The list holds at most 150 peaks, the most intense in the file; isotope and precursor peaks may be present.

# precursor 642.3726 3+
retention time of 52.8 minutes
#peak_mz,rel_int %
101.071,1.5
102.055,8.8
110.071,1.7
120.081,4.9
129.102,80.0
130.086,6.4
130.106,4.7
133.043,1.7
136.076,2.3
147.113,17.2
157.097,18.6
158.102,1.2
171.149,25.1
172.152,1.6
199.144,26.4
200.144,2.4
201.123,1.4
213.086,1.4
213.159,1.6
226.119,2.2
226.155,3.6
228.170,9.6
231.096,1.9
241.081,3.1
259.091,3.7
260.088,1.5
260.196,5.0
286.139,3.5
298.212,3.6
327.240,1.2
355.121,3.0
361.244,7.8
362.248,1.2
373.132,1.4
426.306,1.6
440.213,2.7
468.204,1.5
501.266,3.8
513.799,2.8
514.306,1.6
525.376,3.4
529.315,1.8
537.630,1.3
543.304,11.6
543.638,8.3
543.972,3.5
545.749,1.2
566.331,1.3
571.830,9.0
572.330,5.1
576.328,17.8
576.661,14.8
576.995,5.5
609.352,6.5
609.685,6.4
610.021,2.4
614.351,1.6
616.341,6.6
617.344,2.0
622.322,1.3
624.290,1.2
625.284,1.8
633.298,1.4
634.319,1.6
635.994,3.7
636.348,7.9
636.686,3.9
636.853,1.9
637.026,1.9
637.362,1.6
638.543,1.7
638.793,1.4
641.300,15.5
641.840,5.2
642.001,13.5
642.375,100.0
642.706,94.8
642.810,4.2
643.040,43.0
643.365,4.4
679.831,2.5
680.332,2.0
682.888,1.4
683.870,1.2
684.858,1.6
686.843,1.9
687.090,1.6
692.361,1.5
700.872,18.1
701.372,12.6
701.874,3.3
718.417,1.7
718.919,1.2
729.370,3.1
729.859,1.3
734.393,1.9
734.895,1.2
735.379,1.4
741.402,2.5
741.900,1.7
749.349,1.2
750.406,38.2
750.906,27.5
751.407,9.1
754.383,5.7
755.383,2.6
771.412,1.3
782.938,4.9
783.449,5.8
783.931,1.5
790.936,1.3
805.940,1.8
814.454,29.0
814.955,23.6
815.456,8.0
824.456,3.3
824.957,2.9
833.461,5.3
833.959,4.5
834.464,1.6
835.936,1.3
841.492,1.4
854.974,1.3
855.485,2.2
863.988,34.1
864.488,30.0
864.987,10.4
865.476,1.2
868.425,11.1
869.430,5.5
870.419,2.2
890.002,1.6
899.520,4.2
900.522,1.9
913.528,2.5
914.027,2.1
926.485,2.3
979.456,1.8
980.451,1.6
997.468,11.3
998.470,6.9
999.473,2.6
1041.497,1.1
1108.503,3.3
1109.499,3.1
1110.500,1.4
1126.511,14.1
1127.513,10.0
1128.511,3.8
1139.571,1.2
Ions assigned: 147.113 = y1 +K; 260.196 = y2 +L; 361.244 = y3 +T; 899.520 = y9; 571.830 = y11^2 +SR; 636.348 = y12^2 +E; 700.872 = y13^2 +E; 750.406 = y14^2 +V; 814.454 = y15^2 +K; 543.304 = y15^3; 863.988 = y16^2 +V; 576.328 = y16^3; 913.528 = y17^2 +V; 609.352 = y17^3; 199.144 = b2 +VV; 298.212 = b3 +V; 426.306 = b4 +K; 525.376 = b5 +V; 513.799 = b9^2; 718.417 = b14^2; 782.938 = b15^2 +E; 833.461 = b16^2 +T; 890.002 = b17^2 +L; 129.102 = y1-H2O; 130.086 = y1-NH3; 692.361 = y13-NH3^2; 741.402 = y14-H2O^2; 805.940 = y15-NH3^2; 854.974 = y16-H2O^2; 824.456 = b16-H2O^2; 171.149 = a2; 642.375 = parent^3; 213.086 = int(ET-H2O); 226.119 = int(PGA); 228.170 = int(VK); 231.096 = int(ET); 241.081 = int(EE-H2O); 259.091 = int(EE); 327.240 = int(VVK); 102.055 = imm(E); 130.106 = y1-H2O iso1; 172.152 = a2 iso1; 362.248 = y3 iso1; 543.638 = y15^3 iso1; 543.972 = y15^3 iso2; 572.330 = y11^2 iso1; 576.661 = y16^3 iso1; 576.995 = y16^3 iso2; 609.685 = y17^3 iso1; 610.021 = y17^3 iso2; 636.853 = y12^2 iso1; 642.706 = parent^3 iso1; 643.040 = parent^3 iso2; 701.372 = y13^2 iso1; 701.874 = y13^2 iso2; 718.919 = b14^2 iso1; 741.900 = y14-H2O^2 iso1; 750.906 = y14^2 iso1; 751.407 = y14^2 iso2; 814.955 = y15^2 iso1; 815.456 = y15^2 iso2; 824.957 = b16-H2O^2 iso1; 833.959 = b16^2 iso1; 834.464 = b16^2 iso2; 864.488 = y16^2 iso1; 864.987 = y16^2 iso2; 900.522 = y9 iso1; 914.027 = y17^2 iso1
Candidate: VVVKVEESRPGAIAETLK
Certainty: 0.99
Mods: none | Chemical formula: C85H149N23O27 | Backbone bonds with an ion: 12 of 17 | Precursor neutral mass: 1924.096 Da | Residues whose order the peaks leave open: S8-R9, P10-A14

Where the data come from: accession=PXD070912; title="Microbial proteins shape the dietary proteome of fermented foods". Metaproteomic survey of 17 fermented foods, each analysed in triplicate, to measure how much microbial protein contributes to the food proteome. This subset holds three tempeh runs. Experimental condition: material: tempeh; extract: SDS lysate, S-Trap tryptic peptides. Enzymatic digestion was performed using trypsin. The fragmentation method was HCD, and the measurements were made on Orbitrap Exploris 480.